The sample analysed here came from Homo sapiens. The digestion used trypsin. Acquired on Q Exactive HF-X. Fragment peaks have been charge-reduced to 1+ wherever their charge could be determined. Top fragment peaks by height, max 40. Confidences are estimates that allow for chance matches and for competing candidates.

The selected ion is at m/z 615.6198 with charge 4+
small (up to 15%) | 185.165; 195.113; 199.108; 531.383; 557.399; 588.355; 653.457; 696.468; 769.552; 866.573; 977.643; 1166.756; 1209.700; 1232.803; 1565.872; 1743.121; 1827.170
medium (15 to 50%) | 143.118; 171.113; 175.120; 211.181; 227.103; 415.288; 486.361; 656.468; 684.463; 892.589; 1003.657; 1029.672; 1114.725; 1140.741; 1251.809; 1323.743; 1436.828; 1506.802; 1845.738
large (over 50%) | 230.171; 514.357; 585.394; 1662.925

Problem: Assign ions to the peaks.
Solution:
- y(1), 175.12
- y(9), 1209.70
- y(10), 1323.74
- y(11), 1436.83
- y(12), 1565.87
- y(13), 1662.93
- b(2), 171.11
- b(4), 585.39
- b(5), 684.46
- a(2), 143.12
- a(4), 557.40
- a(5), 656.47
- int. VGK(tmt), 514.36
- whole tag, 230.17

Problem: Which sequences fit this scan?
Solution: {"AVGK(tmt)VIPELNGK(tmt)LTGMAFR": "99%"}

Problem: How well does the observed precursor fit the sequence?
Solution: The calculated value is m/z 615.6198, and the resulting error is +0.1 ppm.

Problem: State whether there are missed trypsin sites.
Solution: It contains 2, located after K4 and K12.

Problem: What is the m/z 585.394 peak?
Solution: The peak at m/z 585.394 comes from b(4), that is, the first 4 residues (AVGK), charge 1+.

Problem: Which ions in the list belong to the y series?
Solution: y1, y9, y10, y11, y12 and y13.